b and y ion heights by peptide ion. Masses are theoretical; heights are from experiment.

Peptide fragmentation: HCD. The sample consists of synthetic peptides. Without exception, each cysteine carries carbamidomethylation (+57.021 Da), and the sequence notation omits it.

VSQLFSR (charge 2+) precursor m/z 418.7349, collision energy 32
(175.119,151) (y1); (187.108,146) (b2); (262.151,211) (y2); (315.166,38) (b3);
(409.219,509) (y3); (522.303,705) (y4); (650.362,537) (y5); (737.394,999) (y6)

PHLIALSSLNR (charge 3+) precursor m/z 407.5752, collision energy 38
(175.119,784) (y1); (235.119,999) (b2); (289.162,298) (y2); (348.203,351) (b3);
(402.246,298) (y3); (461.287,192) (b4); (489.278,433) (y4); (532.324,250) (b5);
(576.310,624) (y5)

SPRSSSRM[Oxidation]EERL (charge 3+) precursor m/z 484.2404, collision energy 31
(132.102,10) (y1); (185.092,6) (b2); (288.203,29) (y2); (341.193,10) (b3);
(347.165,7) (y5++); (379.699,54) (b7++); (417.246,66) (y3); (425.216,999) (y6++);
(428.225,65) (b4); (515.257,14) (b5); (517.738,54) (b9++); (546.288,45) (y4);
(555.764,36) (y9++); (582.259,31) (b10++); (602.289,23) (b6); (693.324,19) (y5)

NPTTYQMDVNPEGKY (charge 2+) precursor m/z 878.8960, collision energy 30
(182.081,22) (y1); (212.103,448) (b2); (310.176,138) (y2); (313.151,139) (b3);
(367.198,347) (y3); (414.198,95) (b4); (496.240,57) (y4); (577.262,42) (b5);
(590.769,11) (y10++); (593.293,999) (y5); (672.300,23) (y11++); (705.320,107) (b6);
(707.336,340) (y6); (806.404,155) (y7); (821.875,187) (y14++); (836.361,60) (b7);
(921.431,240) (y8); (951.388,91) (b8); (1050.456,107) (b9); (1052.472,328) (y9);
(1164.499,91) (b10); (1180.530,236) (y10); (1343.594,286) (y11); (1390.594,12) (b12);
(1444.641,235) (y12); (1545.689,74) (y13)

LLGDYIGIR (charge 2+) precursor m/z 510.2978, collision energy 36
(175.119,103) (y1); (227.175,97) (b2); (284.197,14) (b3); (288.203,11) (y2);
(345.224,95) (y3); (399.224,9) (b4); (453.756,2) (y8++); (458.309,77) (y4);
(562.287,5) (b5); (621.372,450) (y5); (732.393,1) (b7); (736.399,80) (y6);
(793.420,999) (y7); (906.504,218) (y8)

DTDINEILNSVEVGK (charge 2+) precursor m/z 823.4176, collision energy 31
(147.113,200) (y1); (204.134,471) (y2); (217.082,157) (b2); (303.203,237) (y3);
(332.109,999) (b3); (432.245,330) (y4); (445.193,182) (b4); (531.314,102) (y5);
(618.346,229) (y6); (688.278,323) (b6); (732.389,477) (y7); (801.362,114) (b7);
(845.473,763) (y8); (914.447,54) (b8); (958.557,363) (y9); (1087.599,257) (y10);
(1201.642,626) (y11); (1429.753,49) (y13)

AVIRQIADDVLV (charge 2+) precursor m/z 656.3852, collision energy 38
(118.086,33) (y1); (171.113,60) (b2); (231.170,184) (y2); (284.197,24) (b3);
(341.224,15) (b6++); (376.742,10) (b7++); (434.256,8) (b8++); (440.298,41) (b4);
(491.769,8) (b9++); (568.357,47) (b5); (681.441,73) (b6); (752.478,41) (b7);
(867.505,100) (b8); (982.532,999) (b9); (1028.573,3) (y9); (1081.600,159) (b10);
(1141.658,3) (y10); (1194.684,13) (b11)